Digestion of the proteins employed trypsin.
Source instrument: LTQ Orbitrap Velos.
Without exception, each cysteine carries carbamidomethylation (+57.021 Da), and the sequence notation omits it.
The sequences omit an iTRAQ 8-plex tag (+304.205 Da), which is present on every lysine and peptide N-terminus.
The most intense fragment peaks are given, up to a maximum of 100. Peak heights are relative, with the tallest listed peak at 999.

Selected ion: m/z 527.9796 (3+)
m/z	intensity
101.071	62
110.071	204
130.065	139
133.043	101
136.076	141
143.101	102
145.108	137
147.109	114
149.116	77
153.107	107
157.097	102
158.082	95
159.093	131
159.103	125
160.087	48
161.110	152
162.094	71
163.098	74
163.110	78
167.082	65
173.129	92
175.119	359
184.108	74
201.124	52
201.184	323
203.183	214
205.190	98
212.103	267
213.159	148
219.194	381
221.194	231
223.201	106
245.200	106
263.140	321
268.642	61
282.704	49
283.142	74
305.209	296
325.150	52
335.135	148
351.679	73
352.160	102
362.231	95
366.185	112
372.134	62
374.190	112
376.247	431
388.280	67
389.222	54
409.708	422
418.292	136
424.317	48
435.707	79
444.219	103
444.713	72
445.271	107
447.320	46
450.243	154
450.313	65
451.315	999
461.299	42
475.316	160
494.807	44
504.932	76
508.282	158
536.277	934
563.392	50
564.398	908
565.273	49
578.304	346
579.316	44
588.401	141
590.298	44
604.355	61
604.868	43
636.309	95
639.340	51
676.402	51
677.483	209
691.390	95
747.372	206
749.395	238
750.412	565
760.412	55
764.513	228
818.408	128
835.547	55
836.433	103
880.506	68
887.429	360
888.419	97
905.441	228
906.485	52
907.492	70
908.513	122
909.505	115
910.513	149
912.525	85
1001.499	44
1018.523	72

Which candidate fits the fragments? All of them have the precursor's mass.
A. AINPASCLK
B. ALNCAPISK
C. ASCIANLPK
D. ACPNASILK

Choice D, ACPNASILK. Matched b and y ions stand at 5 for A, 2 for B, 2 for C and 12 for D.

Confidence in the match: 99%
Annotated peaks: 133.043 -> imm C(cam), 282.704 -> y(2)^2, 305.209 -> whole tag, 372.134 -> int CPN, 376.247 -> b(1), 451.315 -> y(1), 508.282 -> a(2), 536.277 -> b(2), 564.398 -> y(2), 677.483 -> y(3), 747.372 -> b(4), 764.513 -> y(4), 818.408 -> b(5), 835.547 -> y(5), 887.429 -> b(6)-H2O, 888.419 -> b(6)-NH3, 905.441 -> b(6), 1001.499 -> b(7)-NH3, 1018.523 -> b(7)